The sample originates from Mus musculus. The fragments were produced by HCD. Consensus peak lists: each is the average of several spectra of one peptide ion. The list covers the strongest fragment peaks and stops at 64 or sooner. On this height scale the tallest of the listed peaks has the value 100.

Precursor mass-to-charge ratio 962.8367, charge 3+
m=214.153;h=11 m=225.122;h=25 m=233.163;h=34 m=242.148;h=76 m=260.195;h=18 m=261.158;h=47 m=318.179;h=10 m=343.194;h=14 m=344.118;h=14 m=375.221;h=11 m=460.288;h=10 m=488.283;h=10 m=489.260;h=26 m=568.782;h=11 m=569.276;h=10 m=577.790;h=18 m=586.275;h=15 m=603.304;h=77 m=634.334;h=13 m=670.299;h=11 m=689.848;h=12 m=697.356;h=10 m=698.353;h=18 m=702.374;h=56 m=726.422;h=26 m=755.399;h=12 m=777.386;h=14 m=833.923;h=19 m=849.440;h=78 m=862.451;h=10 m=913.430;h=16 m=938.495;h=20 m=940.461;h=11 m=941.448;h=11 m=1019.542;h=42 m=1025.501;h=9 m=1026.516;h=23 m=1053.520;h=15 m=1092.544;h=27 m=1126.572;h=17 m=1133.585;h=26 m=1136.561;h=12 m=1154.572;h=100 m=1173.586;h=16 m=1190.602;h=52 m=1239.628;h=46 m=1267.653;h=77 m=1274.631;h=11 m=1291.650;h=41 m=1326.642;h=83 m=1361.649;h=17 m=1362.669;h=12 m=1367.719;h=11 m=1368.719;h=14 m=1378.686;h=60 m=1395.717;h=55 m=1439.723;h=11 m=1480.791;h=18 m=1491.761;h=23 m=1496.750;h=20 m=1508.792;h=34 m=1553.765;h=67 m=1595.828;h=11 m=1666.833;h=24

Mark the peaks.
260.20 (y2 +LK); 375.22 (y3 +D); 489.26 (y4 +N); 603.30 (y5 +N); 702.37 (y6 +V); 849.44 (y7 +F); 1019.54 (y9 +GL); 1133.59 (y10 +N); 1190.60 (y11 +G); 1291.65 (y12 +T); 1378.69 (y13 +S); 689.85 (y13(2+)); 1491.76 (y14 +L); 242.15 (b2 +LQ); 343.19 (b3 +T); 726.42 (b6 +LNR); 938.50 (b8 +PD); 1154.57 (b10 +SE); 577.79 (b10(2+)); 1267.65 (b11 +L); 634.33 (b11(2+)); 1395.72 (b12 +Q); 698.35 (b12(2+)); 1508.79 (b13 +L); 1595.83 (b14 +S); 586.28 (y5-NH3); 1173.59 (y11-NH3); 1274.63 (y12-NH3); 1361.65 (y13-NH3); 225.12 (b2-NH3); 1136.56 (b10-H2O); 568.78 (b10-H2O(2+)); 569.28 (b10-NH3(2+)); 214.15 (a2); 1126.57 (a10); 1367.72 (a12); 1480.79 (a13); 233.16 (internal LF-CO); 261.16 (internal LF); 318.18 (internal GLF); 344.12 (internal NND); 670.30 (internal PDSELQ); 1362.67 (y13-NH3 13C); 1368.72 (a12 13C)

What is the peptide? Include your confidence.
LQTLNRPDSELQLSTGNGLFVNNDLK
Confidence: high, 99%
Other possibilities: none

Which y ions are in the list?
y2, y3, y4, y5, y6, y7, y9, y10, y11, y12, y13 and y14.

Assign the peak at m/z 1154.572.
The m/z 1154.572 peak is b10, meaning the first 10 residues (LQTLNRPDSE), charge 1+.